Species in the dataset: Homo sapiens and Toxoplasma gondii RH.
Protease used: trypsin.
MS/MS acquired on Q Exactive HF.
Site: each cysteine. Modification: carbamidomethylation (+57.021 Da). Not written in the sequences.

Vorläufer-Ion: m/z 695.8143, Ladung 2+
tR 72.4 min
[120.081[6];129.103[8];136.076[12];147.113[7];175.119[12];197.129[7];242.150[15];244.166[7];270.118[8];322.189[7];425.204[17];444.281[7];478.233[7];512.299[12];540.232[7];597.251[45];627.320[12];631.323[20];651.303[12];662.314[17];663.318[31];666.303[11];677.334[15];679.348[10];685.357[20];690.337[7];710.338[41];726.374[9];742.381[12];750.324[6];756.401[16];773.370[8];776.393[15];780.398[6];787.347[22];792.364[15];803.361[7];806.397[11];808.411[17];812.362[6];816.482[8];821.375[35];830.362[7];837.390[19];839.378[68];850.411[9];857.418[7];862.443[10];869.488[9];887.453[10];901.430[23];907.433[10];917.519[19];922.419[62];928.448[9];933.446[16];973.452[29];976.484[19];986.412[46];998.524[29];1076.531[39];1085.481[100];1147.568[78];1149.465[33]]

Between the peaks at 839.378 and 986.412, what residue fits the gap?
It works out to 147.034, which fits methionine (M) with oxidation (residue mass 147.035).

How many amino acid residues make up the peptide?
Length: 12 residues.

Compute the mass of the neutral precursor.
Mass (neutral) 1389.614 Da, computed as (m/z − 1.00728) × 2.

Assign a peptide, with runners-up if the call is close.
  AAVYM[Oxidation]ELGDYDK (near certain, 99%)

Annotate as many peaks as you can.
y(1)-H2O (129.10) | imm(Y) (136.08) | y(1) (147.11) | b(3) (242.15) | y(3) (425.20) | y(4) (540.23) | y(5) (597.25) | y(6) (710.34) | y(7)-H2O (821.38) | y(7) (839.38) | y(8)-CH4SO (922.42) | y(8) (986.41) | y(9)-CH4SO (1085.48)

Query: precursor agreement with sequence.
Using the theoretical m/z of 695.8134, one obtains an error of +1.3 ppm.

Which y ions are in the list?
y1, y3, y4, y5, y6, y7 and y8.